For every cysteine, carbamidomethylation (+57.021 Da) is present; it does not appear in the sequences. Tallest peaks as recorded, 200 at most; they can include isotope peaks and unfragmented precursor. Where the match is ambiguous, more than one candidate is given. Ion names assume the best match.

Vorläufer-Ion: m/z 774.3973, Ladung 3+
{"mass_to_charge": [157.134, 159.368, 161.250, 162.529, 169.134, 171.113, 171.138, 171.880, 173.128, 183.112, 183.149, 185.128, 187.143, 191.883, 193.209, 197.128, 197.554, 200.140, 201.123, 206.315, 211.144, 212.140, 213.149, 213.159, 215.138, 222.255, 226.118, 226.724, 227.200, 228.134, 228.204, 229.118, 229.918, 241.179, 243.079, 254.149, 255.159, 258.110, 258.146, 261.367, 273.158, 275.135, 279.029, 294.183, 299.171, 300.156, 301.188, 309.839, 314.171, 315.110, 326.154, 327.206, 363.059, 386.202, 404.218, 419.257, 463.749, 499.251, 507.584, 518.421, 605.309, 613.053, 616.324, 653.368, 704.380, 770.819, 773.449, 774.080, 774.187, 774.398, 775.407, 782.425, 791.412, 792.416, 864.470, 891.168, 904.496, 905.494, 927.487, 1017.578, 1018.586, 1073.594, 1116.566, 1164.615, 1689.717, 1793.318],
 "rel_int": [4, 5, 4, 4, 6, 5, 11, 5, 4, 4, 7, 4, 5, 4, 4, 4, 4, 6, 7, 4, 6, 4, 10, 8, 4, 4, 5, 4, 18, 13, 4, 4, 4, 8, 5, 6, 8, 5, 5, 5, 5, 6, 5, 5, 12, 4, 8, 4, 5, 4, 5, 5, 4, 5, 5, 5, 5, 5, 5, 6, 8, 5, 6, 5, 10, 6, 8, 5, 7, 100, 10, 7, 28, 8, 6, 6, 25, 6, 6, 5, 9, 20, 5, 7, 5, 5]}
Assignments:
| m/z | ion |
|---|---|
| 605.31 | y5 |
| 704.38 | y6 +V |
| 791.41 | y7 +S |
| 904.50 | y8 +L |
| 1017.58 | y9 +I |
| 1164.62 | y10 +M(+15.99) |
| 228.13 | b2 +IN |
| 299.17 | b3 +A |
| 200.14 | a2 |
| 774.40 | p^3 |
| 792.42 | y7 M+1 |
| 905.49 | y8 M+1 |
Best candidate: INALTAAAEAACM(+15.99)ILSVDETIK - fairly confident
Mods: oxidation on M13
Elemental formula: C98H169N25O35S2
Share of listed intensity explained: 34%
Cleavages seen: 8 of 21
Source protein: T-complex protein 1 subunit eta (CCT7, Q9VHL2)
Position in protein: 499-520
Precursor neutral mass: 2320.170 Da

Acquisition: The material is from Drosophila melanogaster. Conditions of this sample: material: ovary; genotype: transgenic Zucchini-TurboID; treatment: bait: Zucchini-TurboID; extract: streptavidin-enriched biotinylated peptides. Digestion was done with trypsin. These are HCD spectra acquired on Orbitrap Eclipse.